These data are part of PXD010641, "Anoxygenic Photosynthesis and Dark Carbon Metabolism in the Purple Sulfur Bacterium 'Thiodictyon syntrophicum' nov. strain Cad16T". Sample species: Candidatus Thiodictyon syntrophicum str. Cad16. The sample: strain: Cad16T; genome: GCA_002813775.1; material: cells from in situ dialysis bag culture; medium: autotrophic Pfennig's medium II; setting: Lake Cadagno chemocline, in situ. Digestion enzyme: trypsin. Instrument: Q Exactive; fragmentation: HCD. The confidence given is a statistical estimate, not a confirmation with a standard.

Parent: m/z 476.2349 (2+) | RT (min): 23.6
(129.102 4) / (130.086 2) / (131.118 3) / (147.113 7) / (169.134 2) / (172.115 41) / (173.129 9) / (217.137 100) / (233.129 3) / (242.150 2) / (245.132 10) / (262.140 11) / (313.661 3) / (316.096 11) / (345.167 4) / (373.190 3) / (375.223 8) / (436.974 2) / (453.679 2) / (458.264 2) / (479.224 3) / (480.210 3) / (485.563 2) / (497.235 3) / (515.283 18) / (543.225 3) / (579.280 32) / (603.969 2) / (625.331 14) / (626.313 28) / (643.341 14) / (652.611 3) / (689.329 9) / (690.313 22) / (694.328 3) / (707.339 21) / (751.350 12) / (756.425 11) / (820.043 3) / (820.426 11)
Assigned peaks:
| m/z | ion |
|---|---|
| 147.113 | y1 |
| 262.140 | y2 |
| 375.223 | y3 |
| 579.280 | y5 |
| 707.339 | y6 |
| 820.426 | y7 |
| 245.132 | b2 |
| 373.190 | b3 |
| 129.102 | y1-H2O |
| 130.086 | y1-NH3 |
| 458.264 | y4-CH4SO |
| 515.283 | y5-CH4SO |
| 643.341 | y6-CH4SO |
| 689.329 | y6-H2O |
| 690.313 | y6-NH3 |
| 345.167 | y6-H2O++ |
| 756.425 | y7-CH4SO |
| 217.137 | a2 |
| 242.150 | internal LQ |
Match: MLQGM[+15.9949]LDK [0.99]
Theoretical neutral mass: 950.4565 Da | Intensity explained: 65% | Bond coverage: 6 of 7 | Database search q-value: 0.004 | Species: Candidatus Thiodictyon | Precursor neutral mass: 950.455 Da | Residues whose order the peaks leave open: G4-M5